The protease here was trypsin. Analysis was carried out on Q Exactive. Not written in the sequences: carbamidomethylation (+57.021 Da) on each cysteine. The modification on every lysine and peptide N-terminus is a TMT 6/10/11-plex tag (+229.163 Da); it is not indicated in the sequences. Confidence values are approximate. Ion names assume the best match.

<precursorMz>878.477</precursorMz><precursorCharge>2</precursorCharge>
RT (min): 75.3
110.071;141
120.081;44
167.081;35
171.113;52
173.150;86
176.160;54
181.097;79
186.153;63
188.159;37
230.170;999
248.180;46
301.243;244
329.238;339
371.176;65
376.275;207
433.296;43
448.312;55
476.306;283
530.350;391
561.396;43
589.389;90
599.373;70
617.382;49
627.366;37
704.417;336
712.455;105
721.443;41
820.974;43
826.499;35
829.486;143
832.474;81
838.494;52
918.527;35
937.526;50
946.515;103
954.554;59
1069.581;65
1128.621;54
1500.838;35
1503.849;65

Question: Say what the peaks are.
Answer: y(1) = 376.28; y(2) = 433.30; y(3) = 530.35; b(1) = 329.24; b(2) = 476.31; b(3) = 589.39; b(4) = 704.42; b(5) = 832.47; b(6) = 946.52; y(4)-H3PO4 = 599.37; y(5)-H3PO4 = 712.46; y(6)-H3PO4 = 826.50; y(7)-H3PO4 = 954.55; y(8)-H3PO4 = 1069.58; b(8)-H3PO4 = 1128.62; a(1) = 301.24; a(2) = 448.31; a(3) = 561.40; a(6) = 918.53; precursor-H3PO4++ = 829.49; imm(F) = 120.08; cleaved tag = 230.17

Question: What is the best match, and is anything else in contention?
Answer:
1) VFIDQNLS[+79.9663]PGK 99%

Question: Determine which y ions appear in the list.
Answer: y1, y2 and y3.

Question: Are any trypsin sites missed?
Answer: Count: 0.

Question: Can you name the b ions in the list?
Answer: b1, b2, b3, b4, b5 and b6.

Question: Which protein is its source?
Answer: Transcription factor Dp-1 (TFDP1, Q14186), residues 16 to 26.